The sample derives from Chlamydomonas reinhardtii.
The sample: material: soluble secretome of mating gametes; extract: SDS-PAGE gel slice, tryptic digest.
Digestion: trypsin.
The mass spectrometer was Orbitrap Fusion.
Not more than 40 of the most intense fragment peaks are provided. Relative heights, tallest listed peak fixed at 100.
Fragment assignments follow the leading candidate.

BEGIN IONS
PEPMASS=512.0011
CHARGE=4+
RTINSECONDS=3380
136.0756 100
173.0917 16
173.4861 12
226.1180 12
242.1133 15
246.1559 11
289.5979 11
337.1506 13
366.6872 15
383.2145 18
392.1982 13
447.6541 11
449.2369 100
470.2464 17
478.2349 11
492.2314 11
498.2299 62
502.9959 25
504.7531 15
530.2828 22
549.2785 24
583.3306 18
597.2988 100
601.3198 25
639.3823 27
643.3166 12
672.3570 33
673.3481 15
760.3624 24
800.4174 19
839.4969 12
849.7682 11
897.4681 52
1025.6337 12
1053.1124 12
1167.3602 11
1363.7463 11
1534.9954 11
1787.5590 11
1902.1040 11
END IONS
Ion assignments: 136.08 imm Y, 173.09 internal TA, 226.12 internal PQ, 246.16 y2, 383.21 y3, 392.20 y7-NH3++, 449.24 y8++, 498.23 b4, 504.75 y9-H2O++, 530.28 y4, 549.28 y10++, 597.30 b5, 601.32 y5, 643.32 y12++, 672.36 y6, 760.36 b6, 800.42 y7, 897.47 y8
Likeliest peptide: ERPDVYSTAEPQAAFHAR (99%)
Mods: none | Formula: C89H133N27O29 | Calculated mass: 2043.9763 Da | Precursor error: -0.5 ppm | Matched intensity: 69% | Taxon: Chlamydomonas reinhardtii | Order taken from the database: E1-D4, S7-T8, A9-E10, A17-R18